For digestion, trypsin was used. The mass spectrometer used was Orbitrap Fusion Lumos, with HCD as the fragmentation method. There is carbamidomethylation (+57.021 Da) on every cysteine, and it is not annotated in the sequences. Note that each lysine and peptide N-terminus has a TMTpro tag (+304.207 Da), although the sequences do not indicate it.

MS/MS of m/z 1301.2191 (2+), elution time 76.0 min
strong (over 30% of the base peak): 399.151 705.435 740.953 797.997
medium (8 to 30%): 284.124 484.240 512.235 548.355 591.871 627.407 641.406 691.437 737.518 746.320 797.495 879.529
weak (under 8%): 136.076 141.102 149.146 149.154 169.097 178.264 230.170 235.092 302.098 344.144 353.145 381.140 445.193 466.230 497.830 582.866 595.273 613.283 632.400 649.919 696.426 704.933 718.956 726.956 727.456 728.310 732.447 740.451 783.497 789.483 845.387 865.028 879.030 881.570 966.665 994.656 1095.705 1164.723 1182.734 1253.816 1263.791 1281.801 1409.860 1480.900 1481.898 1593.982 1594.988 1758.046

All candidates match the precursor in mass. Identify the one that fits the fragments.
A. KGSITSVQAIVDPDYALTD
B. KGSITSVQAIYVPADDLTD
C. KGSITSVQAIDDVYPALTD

KGSITSVQAIYVPADDLTD, labeled B.

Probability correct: 99%
Annotated peaks: 136.076 -> imm. Y, 235.092 -> y(2), 284.124 -> internal-PAD, 302.098 -> internal-ADD, 344.144 -> internal-DDL, 399.151 -> internal-PADD, 445.193 -> y(4)-H2O, 512.235 -> internal-PADDL, 613.283 -> internal-PADDLT, 728.310 -> y(7)-H2O, 732.447 -> b(9)-NH3^2, 737.518 -> b(1), 740.953 -> b(9)^2, 746.320 -> y(7), 797.495 -> b(10)^2, 797.997 -> b(10)^2 13C, 845.387 -> y(8), 879.030 -> b(11)^2, 879.529 -> b(11)^2 13C, 881.570 -> b(3), 966.665 -> a(4), 994.656 -> b(4), 1095.705 -> b(5), 1164.723 -> b(6)-H2O, 1182.734 -> b(6), 1253.816 -> a(7), 1263.791 -> b(7)-H2O, 1281.801 -> b(7), 1409.860 -> b(8), 1480.900 -> b(9), 1481.898 -> b(9) 13C, 1593.982 -> b(10), 1594.988 -> b(10) 13C